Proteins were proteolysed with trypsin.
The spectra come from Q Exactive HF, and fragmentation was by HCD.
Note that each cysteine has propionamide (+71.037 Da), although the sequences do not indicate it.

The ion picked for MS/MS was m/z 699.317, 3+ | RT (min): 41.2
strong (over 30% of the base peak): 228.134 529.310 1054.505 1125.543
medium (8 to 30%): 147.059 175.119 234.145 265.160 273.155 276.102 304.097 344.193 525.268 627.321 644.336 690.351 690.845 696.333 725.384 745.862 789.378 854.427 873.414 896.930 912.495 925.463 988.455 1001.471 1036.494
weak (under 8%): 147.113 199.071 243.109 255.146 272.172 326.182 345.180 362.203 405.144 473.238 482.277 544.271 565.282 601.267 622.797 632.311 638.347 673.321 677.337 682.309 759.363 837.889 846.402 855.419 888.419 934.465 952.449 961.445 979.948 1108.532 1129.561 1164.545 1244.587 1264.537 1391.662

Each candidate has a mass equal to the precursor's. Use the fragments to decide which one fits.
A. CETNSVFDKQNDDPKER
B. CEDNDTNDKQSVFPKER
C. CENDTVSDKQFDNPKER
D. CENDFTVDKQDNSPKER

Which one? A, CETNSVFDKQNDDPKER.

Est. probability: 0.99
Annotated peaks: 175.119 is y1 | 529.310 is y4 | 265.160 is y4++ | 644.336 is y5 | 759.363 is y6 | 873.414 is y7 | 1001.471 is y8 | 1129.561 is y9 | 565.282 is y9++ | 1244.587 is y10 | 622.797 is y10++ | 1391.662 is y11 | 696.333 is y11++ | 745.862 is y12++ | 789.378 is y13++ | 846.402 is y14++ | 896.930 is y15++ | 961.445 is y16++ | 304.097 is b2 | 405.144 is b3 | 837.889 is y14-NH3++ | 888.419 is y15-NH3++ | 952.449 is y16-H2O++ | 147.059 is a1 | 276.102 is a2